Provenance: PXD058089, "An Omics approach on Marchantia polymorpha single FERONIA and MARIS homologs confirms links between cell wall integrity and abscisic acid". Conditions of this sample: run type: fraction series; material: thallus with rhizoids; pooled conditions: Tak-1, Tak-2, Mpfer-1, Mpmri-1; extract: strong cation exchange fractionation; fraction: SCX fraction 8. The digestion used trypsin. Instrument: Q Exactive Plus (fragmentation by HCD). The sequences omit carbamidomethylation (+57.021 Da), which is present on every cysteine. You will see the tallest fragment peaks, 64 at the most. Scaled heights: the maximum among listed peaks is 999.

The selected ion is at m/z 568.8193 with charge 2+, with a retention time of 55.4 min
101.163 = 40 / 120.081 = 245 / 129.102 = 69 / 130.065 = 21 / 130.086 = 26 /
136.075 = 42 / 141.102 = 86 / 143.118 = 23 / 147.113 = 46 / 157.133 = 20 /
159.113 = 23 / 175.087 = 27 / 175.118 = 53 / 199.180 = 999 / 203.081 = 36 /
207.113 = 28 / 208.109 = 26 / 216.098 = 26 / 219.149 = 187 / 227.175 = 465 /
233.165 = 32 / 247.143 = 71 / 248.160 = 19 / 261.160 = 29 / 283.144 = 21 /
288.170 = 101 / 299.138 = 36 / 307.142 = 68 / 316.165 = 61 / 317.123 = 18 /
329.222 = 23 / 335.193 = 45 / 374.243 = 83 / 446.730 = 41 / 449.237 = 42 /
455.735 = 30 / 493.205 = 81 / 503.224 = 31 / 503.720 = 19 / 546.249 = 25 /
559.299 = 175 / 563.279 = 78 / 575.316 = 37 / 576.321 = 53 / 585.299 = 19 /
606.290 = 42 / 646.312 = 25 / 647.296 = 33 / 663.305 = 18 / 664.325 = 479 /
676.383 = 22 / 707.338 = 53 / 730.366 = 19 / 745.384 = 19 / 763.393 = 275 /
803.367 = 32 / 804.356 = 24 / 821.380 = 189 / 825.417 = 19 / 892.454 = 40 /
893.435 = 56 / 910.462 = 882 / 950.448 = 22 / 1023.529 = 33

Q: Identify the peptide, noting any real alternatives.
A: LIFVTNNSTK [99%]

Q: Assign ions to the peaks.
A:
199.180 a2
910.462 y8
664.325 y6
227.175 b2
763.393 y7
120.081 imm F
219.149 FV-CO internal
374.243 b3
563.279 y5
247.143 FV internal
129.102 y1-H2O
893.435 y8-NH3
147.113 y1
335.193 y3
449.237 y4
446.730 y8-H2O++
892.454 y8-H2O
647.296 y6-NH3
233.165 IF-CO internal
455.735 y8++
261.160 IF internal
216.098 TN internal
130.086 y1-NH3
646.312 y6-H2O
546.249 y5-NH3
248.160 y2
745.384 y7-H2O

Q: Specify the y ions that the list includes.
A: y1, y2, y3, y4, y5, y6, y7 and y8.